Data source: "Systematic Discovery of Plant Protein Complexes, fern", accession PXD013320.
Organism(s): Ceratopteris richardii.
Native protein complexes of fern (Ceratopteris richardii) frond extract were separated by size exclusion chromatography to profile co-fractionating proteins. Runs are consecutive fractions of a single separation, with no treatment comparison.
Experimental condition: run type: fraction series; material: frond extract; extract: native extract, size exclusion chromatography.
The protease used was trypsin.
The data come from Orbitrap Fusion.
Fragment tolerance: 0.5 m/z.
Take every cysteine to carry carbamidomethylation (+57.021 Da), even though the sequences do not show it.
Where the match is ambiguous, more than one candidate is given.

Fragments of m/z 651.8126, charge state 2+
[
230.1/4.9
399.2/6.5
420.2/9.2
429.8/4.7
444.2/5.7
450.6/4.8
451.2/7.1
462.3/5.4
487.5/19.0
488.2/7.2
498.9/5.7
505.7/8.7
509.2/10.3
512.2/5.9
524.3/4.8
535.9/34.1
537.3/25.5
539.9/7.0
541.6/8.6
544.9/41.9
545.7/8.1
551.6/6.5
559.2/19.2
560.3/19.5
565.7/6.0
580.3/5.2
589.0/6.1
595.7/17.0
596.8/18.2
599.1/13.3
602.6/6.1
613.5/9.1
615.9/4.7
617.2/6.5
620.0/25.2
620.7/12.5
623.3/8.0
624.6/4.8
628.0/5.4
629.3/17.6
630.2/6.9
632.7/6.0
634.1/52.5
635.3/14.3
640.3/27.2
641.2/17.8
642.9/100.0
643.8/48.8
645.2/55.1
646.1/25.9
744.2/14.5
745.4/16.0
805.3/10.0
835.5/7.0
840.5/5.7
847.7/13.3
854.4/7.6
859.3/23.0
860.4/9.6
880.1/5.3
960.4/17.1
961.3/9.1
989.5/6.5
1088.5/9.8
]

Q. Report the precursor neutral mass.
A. M = (m/z − 1.00728) × 2 = 1301.611 Da.

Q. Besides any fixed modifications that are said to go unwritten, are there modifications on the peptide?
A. No reportable modification.

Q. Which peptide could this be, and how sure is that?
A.
* LTQTDVPEEDR (confidence 0.99)

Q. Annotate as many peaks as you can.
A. 444.2 = b4, 535.9 = y9-H2O 2+, 544.9 = y9 2+, 559.2 = b5, 595.7 = y10 2+, 640.3 = b6-H2O, 642.9 = prec-H2O 2+, 645.2 = y5, 646.1 = y5 13C, 744.2 = y6, 859.3 = y7, 860.4 = y7 13C, 960.4 = y8, 961.3 = y8 13C, 1088.5 = y9

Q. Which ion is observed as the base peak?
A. At m/z 642.9 the ion is prec-H2O 2+, which denotes the whole peptide after loss of water.